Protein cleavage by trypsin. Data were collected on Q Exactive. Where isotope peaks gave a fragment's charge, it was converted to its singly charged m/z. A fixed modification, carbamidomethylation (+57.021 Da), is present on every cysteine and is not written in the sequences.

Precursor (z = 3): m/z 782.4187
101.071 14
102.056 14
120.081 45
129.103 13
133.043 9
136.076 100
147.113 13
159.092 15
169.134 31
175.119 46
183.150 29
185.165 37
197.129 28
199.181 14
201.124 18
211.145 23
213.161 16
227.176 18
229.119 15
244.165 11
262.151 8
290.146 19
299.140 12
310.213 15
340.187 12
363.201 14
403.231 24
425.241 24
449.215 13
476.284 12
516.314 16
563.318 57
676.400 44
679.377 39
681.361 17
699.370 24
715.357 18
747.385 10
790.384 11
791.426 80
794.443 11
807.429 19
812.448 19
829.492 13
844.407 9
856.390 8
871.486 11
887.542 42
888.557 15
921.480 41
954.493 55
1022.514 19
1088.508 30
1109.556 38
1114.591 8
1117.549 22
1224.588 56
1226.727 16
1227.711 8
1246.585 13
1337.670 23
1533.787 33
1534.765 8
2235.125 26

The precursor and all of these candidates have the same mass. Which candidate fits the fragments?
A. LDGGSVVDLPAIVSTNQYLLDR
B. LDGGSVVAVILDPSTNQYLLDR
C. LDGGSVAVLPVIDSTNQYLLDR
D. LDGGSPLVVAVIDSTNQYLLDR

Choice C (LDGGSVAVLPVIDSTNQYLLDR).

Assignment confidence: 99%
Assignments: 136.076 = Y immonium, 1224.588 = y10, 175.119 = y1, 921.480 = y7, 679.377 = y5, 1109.556 = y9, 1533.787 = y13, 425.241 = internal PVID, 403.231 = y3, 699.370 = b8, 1337.670 = y11, 812.448 = b9, 290.146 = y2, 1022.514 = y8, 807.429 = y6, 201.124 = a2, 681.361 = b8-H2O, 516.314 = y4, 310.213 = internal VLP, 229.119 = b2, 101.071 = Q immonium, 340.187 = y5++, 794.443 = b9-H2O